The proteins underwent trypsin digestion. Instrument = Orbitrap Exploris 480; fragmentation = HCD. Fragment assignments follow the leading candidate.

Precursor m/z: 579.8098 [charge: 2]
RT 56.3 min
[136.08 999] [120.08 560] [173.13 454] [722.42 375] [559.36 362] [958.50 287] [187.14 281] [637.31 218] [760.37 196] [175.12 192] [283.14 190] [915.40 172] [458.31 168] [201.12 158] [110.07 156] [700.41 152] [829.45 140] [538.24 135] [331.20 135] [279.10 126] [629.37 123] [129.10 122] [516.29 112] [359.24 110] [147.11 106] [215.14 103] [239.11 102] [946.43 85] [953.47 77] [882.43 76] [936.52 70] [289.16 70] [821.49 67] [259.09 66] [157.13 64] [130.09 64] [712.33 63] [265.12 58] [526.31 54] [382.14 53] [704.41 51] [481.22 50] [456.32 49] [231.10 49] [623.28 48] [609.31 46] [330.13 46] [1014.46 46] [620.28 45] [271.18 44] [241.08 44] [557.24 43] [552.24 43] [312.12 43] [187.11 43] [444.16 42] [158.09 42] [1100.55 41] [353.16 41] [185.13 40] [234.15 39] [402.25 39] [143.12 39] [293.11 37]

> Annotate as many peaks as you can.
y1 (175.12), y3 (289.16), y4 (402.25), y5 (516.29), y6 (629.37), y7 (700.41), y8 (829.45), y9 (958.50), b2 (201.12), y1-NH3 (158.09), a2 (173.13), internal EEA-H2O (312.12), internal EEA (330.13)

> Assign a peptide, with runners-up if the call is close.
SIEEALNIGGR (prob. 99%)
Probable co-eluting peptide: FYEEAFAGLHEDPSK, 3+, precursor 580.60. Ions: y1 (147.11), y2 (234.15), y3 (331.20), y6 (712.33), y8 (882.43), y9 (953.47)